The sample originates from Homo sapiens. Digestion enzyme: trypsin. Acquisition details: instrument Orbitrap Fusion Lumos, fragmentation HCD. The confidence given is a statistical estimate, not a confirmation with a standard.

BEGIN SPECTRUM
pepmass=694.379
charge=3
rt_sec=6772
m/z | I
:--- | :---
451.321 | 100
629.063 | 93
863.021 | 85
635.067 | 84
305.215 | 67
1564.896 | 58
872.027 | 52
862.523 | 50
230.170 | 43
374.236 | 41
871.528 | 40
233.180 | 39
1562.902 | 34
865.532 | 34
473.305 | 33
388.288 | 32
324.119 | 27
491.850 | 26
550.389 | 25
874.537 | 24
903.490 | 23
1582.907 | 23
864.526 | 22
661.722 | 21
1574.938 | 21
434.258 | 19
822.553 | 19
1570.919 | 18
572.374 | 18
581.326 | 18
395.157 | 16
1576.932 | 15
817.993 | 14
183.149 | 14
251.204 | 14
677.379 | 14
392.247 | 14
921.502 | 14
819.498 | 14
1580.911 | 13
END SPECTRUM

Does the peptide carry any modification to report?
The answer is yes: a TMTpro tag on the N-terminus, phosphorylation on S1, phosphorylation on S4, a TMTpro tag on K7 and a TMTpro tag on K9.

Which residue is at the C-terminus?
It is lysine (K).

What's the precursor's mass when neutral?
Neutral mass: 2080.115 Da; formula: (m/z − 1.00728) × 3.

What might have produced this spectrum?
* [TMTpro]-S[Phospho]VVS[Phospho]FDK[TMTpro]VK[TMTpro]	99%

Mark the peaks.
451.321  y1
550.389  y2
491.850  y3^2
473.305  b2-H3PO4
572.374  b3-H3PO4
661.722  parent-H3PO4^3
305.215  cleaved tag